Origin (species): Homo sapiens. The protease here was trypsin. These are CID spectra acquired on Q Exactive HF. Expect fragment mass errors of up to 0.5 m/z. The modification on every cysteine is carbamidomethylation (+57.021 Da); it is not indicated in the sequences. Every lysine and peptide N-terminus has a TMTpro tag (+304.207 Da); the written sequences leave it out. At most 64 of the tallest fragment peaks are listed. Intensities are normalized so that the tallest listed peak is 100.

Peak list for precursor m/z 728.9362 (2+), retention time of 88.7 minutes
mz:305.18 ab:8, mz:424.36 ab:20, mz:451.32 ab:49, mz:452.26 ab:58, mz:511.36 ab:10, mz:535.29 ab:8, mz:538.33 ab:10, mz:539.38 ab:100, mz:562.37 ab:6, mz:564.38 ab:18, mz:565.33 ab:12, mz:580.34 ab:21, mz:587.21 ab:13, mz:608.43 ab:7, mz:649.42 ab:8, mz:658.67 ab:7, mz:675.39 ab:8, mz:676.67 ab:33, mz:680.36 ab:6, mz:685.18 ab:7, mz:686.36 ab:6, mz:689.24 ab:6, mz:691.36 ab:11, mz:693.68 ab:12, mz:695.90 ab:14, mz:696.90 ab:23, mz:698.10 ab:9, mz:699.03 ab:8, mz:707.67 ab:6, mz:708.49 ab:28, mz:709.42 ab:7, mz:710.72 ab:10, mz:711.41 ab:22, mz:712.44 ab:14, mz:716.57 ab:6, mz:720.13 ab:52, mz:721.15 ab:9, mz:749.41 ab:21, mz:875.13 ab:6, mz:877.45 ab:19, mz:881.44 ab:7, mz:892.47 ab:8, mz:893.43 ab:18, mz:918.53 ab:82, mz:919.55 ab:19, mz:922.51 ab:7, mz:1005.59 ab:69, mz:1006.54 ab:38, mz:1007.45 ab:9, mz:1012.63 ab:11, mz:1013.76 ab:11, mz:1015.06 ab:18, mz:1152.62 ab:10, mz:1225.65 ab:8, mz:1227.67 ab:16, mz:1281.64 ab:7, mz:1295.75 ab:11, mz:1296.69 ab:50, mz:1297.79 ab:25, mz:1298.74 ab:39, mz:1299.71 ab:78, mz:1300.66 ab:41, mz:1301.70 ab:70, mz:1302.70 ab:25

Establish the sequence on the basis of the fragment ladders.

Charge 2+ and m/z 728.9362 put the neutral mass of the precursor at 1455.858 Da.

y ladder, read from the C-terminal end, beginning with water plus a proton (19.018):
y1 451.32: +432.30 = K(+304.21)
y2 580.34: +129.02 = E
y3 708.49: +128.15 = Q
y5 918.53: +210.04 = perhaps L/I + P (order unknown)
y6 1005.59: +87.06 = S
From the last y ion up to MH+: 451.28 = F with the terminal +304.21

Stepping through the b ions from the N-terminus, beginning from a proton (1.007):
b1 452.26: +451.25 = F with the terminal +304.21
b2 539.38: +87.12 = S
b4 749.41: +210.03 = perhaps L/I + P (order unknown)
b5 877.45: +128.04 = Q
From the last b ion to the whole peptide (MH+, less water): 561.40 = perhaps E + K(+304.21) (order unknown)

From these steps alone: FS<210.03>QEK.

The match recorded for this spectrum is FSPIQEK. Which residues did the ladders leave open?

- PI: calculated 210.137, observed 210.03
The whole peptide comes to 1455.858 Da, against 1455.858 measured.

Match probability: 0.95
Labelled peaks: 424.36 a1, 451.32 y1, 452.26 b1, 511.36 a2, 539.38 b2, 562.37 y2-H2O, 580.34 y2, 608.43 a3, 691.36 y3-NH3, 708.49 y3, 709.42 y3 13C, 720.13 precursor-H2O^2+, 749.41 b4, 877.45 b5, 918.53 y5, 919.55 y5 13C, 1005.59 y6